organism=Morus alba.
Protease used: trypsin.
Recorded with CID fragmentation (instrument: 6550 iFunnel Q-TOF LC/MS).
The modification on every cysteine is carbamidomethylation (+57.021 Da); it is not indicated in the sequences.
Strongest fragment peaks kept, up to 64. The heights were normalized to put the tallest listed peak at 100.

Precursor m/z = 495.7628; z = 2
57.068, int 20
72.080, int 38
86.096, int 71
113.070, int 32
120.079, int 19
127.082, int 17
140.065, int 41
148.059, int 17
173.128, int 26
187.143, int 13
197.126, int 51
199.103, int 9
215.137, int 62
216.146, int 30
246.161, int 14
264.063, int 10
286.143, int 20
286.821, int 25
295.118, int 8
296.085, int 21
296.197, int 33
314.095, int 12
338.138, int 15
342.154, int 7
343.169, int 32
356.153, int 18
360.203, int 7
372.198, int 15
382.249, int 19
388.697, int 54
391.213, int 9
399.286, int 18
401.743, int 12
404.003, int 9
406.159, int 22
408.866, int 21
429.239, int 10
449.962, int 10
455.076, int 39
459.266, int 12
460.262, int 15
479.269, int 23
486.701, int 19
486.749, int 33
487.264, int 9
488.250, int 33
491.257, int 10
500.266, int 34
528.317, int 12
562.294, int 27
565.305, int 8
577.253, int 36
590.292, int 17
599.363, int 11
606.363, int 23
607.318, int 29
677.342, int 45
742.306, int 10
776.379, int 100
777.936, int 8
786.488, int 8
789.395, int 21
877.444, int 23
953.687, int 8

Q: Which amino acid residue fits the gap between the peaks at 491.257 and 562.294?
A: A gap of 71.037 fits alanine (A), residue mass 71.037.

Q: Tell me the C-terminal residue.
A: Arginine, written R.

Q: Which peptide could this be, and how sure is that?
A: LTVDATTNR (confidence 0.90)

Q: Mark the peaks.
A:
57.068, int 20 ?
72.080, int 38 immonium V
86.096, int 71 immonium L/I
113.070, int 32 ?
120.079, int 19 ?
127.082, int 17 ?
140.065, int 41 ?
148.059, int 17 ?
173.128, int 26 ?
187.143, int 13 a2+
197.126, int 51 b2-H2O+
199.103, int 9 ?
215.137, int 62 b2+
216.146, int 30 ?
246.161, int 14 ?
264.063, int 10 ?
286.143, int 20 ?
286.821, int 25 ?
295.118, int 8 ?
296.085, int 21 ?
296.197, int 33 b3-H2O+
314.095, int 12 ?
338.138, int 15 ?
342.154, int 7 ?
343.169, int 32 ?
356.153, int 18 ?
360.203, int 7 ?
372.198, int 15 y3-H2O+
382.249, int 19 ?
388.697, int 54 y7++
391.213, int 9 ?
399.286, int 18 ?
401.743, int 12 ?
404.003, int 9 ?
406.159, int 22 ?
408.866, int 21 ?
429.239, int 10 b4+
449.962, int 10 ?
455.076, int 39 ?
459.266, int 12 ?
460.262, int 15 ?
479.269, int 23 ?
486.701, int 19 ?
486.749, int 33 ?
487.264, int 9 ?
488.250, int 33 ?
491.257, int 10 y4+
500.266, int 34 b5+
528.317, int 12 ?
562.294, int 27 y5+
565.305, int 8 ?
577.253, int 36 ?
590.292, int 17 ?
599.363, int 11 ?
606.363, int 23 ?
607.318, int 29 ?
677.342, int 45 ?
742.306, int 10 ?
776.379, int 100 y7+
777.936, int 8 ?
786.488, int 8 ?
789.395, int 21 ?
877.444, int 23 y8+
953.687, int 8 ?

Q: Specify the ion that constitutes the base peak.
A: That's y7+ at m/z 776.379, in other words the last 7 residues (VDATTNR), charge 1+.

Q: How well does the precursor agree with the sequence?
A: A theoretical m/z of 495.7644 puts the error at -3.2 ppm.